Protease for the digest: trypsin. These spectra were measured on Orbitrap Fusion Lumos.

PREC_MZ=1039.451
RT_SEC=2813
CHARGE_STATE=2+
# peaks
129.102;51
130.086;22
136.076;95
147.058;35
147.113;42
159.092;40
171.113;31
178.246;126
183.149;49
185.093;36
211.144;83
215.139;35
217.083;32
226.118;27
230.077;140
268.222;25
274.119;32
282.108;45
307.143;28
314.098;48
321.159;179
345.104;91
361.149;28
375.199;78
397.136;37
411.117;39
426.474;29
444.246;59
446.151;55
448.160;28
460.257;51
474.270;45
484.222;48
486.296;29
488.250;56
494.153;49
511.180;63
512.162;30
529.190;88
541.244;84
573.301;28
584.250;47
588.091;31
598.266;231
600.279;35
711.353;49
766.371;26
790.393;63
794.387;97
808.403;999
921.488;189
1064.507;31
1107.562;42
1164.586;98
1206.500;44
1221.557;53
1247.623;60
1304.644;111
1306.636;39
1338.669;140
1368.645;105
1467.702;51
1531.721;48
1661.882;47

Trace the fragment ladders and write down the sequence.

For the precursor at m/z 1039.451 in charge state 2+, the neutral mass is 2076.887 Da.

Here is the y series, read from the C-terminus and starting from water plus a proton (19.018):
y1 147.113: +128.095 = K
y ion 321.159: +174.046 = possibly S + S
y ion 484.222: +163.063 = Y
y ion 541.244: +57.022 = G
y ion 598.266: +57.022 = G
y ion 711.353: +113.087 = L/I
y ion 808.403: +97.050 = P
y ion 921.488: +113.085 = L/I
y ion 1107.562: +186.074 = W
y ion 1164.586: +57.024 = G
y ion 1368.645: +204.059 = a gap, perhaps G + M(+15.99)
y ion 1531.721: +163.076 = Y
Spacing between the final y ion and MH+: 546.17 = unidentified residues

b ladder from the N-terminus, baseline proton = 1.007:
b2 230.077: +229.070 = a gap, perhaps D + N
b3 345.104: +115.027 = D
b4 446.151: +101.047 = T

The complement of y 1531.721 lies 101.03 from b 446.151: T

Putting the steps together: <gap 229.070>DTTY<gap 204.059>GWLPLGGY<gap 174.046>K. This is not a full sequence. Any L could be I.

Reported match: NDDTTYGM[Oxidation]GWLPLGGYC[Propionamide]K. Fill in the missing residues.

ND weighs 229.070, for the gap of 229.070.
GM[Oxidation] weighs 204.057, for the gap of 204.059.
C[Propionamide] weighs 174.046, for the gap of 174.046.
Peptide mass: 2076.892 Da (calculated).

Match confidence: 0.90
Annotated peaks: 129.10 is y1-H2O; 130.09 is y1-NH3; 136.08 is Y immonium; 147.11 is y1; 159.09 is W immonium; 171.11 is internal LG; 183.15 is internal LP-CO; 211.14 is internal LP; 217.08 is internal DT; 230.08 is b2; 321.16 is y2; 345.10 is b3; 446.15 is b4; 484.22 is y3; 488.25 is internal PLGGY; 529.19 is b5-H2O; 541.24 is y4; 598.27 is y5; 711.35 is y6; 808.40 is y7; 921.49 is y8; 1107.56 is y9; 1164.59 is y10; 1206.50 is b11-CH4SO; 1247.62 is y11-CH4SO; 1304.64 is y12-CH4SO; 1368.65 is y12; 1467.70 is y13-CH4SO; 1531.72 is y13